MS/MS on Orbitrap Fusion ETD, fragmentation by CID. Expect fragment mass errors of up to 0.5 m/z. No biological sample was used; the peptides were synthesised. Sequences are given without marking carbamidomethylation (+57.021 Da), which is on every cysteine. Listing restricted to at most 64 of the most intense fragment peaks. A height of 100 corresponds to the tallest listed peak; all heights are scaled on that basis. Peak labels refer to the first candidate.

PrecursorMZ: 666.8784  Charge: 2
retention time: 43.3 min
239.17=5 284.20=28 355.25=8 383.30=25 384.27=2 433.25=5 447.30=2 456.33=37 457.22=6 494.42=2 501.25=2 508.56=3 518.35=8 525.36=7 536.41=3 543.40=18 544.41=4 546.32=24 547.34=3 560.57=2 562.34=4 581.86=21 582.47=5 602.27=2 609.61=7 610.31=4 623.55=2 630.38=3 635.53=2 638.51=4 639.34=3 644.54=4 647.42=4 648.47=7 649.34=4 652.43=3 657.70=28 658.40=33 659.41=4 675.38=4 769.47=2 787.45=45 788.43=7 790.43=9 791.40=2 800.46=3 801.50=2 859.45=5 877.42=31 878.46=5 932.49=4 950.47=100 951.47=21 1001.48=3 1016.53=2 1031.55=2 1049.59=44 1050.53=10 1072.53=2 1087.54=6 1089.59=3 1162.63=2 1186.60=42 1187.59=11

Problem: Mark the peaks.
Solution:
ion	m/z
y4	456.33
y5 +S	543.40
y6 +D	658.40
y7 +E	787.45
y8 +Y	950.47
y9 +V	1049.59
y10 +I	1162.63
y10(2+)	581.86
y11(2+) +L	638.51
b3 +GLI	284.20
b4 +V	383.30
b5 +Y	546.32
b6 +E	675.38
b7 +D	790.43
b8 +S	877.42
b10 +PL	1087.54
b11 +V	1186.60
y7-H2O	769.47
y8-H2O	932.49
y9-H2O	1031.55
b8-H2O	859.45
a4	355.25
a5	518.35
a6	647.42
precursor-H2O(2+)	657.70
b4 13C	384.27
y4 13C	457.22
y5 13C	544.41
b5 13C	547.34
y6 13C	659.41
y7 13C	788.43
b7 13C	791.40
b8 13C	878.46
y8 13C	951.47
y9 13C	1050.53
b11 13C	1187.59

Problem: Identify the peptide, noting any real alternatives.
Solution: GLIVYEDSPLVK (confidence 99%)

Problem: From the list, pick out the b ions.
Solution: b3, b4, b5, b6, b7, b8, b10 and b11.

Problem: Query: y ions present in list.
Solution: y4, y5, y6, y7, y8, y9, y10 and y11.

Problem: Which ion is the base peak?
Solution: The ion y8 gives the peak at m/z 950.47; it corresponds to the last 8 residues (YEDSPLVK), charge 1+.